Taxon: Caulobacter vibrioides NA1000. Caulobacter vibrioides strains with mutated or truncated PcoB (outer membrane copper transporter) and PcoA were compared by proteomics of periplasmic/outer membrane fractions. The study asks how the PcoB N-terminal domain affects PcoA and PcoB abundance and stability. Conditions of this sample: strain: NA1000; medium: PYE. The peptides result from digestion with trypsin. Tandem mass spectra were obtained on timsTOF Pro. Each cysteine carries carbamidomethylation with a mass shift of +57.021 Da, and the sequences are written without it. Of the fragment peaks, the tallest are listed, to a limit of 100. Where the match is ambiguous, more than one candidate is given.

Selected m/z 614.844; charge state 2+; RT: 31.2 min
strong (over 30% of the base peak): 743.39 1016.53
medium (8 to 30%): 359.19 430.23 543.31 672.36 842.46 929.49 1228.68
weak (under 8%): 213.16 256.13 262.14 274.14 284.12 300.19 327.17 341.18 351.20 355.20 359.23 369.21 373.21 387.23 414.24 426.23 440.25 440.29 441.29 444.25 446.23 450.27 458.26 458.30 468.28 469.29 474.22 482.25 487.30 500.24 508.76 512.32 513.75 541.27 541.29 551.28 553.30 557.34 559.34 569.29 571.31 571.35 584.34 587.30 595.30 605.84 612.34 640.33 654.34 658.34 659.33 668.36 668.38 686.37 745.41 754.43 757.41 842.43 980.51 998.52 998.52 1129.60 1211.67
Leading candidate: VISSVAELAPDK, probability 99%
Monoisotopic mass: 1227.6711 Da; Share of listed intensity explained: 75%; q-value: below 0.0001; Species: Caulobacter vibrioides; Precursor neutral mass: 1227.673 Da; Order not fixed by the main ion series: D11-K12
Labelled peaks: y2 = 262.14; y3 = 359.19; y4 = 430.23; y5 = 543.31; y6 = 672.36; y7 = 743.39; y8 = 842.46; y9 = 929.49; y10 = 1016.53; y10 2+ = 508.76; y11 = 1129.60; b2 = 213.16; b3 = 300.19; b4 = 387.23; b7 = 686.37; y3-H2O = 341.18; y10-H2O = 998.52; b4-H2O = 369.21; b5-H2O = 468.28; b7-H2O = 668.36; parent-H2O 2+ = 605.84; parent = 1228.68; int(SSV) = 274.14; int(APD) = 284.12